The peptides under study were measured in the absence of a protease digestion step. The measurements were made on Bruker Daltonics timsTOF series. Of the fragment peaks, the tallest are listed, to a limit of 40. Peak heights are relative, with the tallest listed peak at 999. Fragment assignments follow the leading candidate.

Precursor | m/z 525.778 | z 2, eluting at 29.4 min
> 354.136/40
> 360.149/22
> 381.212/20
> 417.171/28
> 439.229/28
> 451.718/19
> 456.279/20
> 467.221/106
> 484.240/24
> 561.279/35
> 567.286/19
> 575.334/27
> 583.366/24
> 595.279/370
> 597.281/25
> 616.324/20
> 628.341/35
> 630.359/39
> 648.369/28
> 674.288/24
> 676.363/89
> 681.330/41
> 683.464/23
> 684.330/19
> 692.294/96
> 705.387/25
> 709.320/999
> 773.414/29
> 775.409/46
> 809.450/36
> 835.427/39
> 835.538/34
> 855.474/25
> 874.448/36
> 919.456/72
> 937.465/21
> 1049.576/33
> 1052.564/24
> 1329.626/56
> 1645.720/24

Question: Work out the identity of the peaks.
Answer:
456.279 → y4
354.136 → b3 +HES
467.221 → b4 +L
595.279 → b5 +Q
709.320 → b6 +N
919.456 → b8 +PL
692.294 → b6-NH3
451.718 → b8-NH3^2+
439.229 → a4
567.286 → a5
681.330 → a6

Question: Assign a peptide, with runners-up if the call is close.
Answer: HESLQNPLL (high, 99%)

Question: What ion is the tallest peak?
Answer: The ion b6 gives the peak at m/z 709.320; it corresponds to the first 6 residues (HESLQN), charge 1+.

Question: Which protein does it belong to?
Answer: Zinc finger protein 106 (ZNF106, Q9H2Y7), residues 545 to 553.

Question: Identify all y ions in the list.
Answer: y4.